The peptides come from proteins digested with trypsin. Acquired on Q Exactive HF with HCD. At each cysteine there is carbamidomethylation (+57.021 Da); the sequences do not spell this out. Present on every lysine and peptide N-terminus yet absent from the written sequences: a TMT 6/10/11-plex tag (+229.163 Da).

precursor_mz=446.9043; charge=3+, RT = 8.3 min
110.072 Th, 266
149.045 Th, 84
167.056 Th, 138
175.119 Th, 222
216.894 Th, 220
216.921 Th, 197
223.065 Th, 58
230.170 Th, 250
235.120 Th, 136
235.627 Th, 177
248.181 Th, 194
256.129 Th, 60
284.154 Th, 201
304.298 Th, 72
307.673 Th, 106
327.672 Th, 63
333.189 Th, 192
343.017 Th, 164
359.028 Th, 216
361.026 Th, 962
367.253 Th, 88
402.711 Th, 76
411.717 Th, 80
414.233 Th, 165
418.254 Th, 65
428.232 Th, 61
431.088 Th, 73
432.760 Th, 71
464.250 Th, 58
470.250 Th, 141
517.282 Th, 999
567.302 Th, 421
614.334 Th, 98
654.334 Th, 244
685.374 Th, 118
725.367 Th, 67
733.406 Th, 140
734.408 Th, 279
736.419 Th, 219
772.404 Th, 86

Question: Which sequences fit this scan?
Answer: ATDPASPHTGR
Est. probability: 99%

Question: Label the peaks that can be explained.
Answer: Imm-H (110.072) | y1 (175.119) | tag ion (230.170) | internal PH (235.120) | y4 2+ (235.627) | internal PAS (256.129) | y5 2+ (284.154) | y6 2+ (327.672) | y3 (333.189) | y8-H2O 2+ (402.711) | y8 2+ (411.717) | y4 (470.250) | b3 (517.282) | y5 (567.302) | b4 (614.334) | y6 (654.334) | b5 (685.374) | y7 (725.367) | b6 (772.404)

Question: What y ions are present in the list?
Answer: y1, y3, y4, y5, y6, y7 and y8.

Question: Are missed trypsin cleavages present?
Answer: The peptide contains none.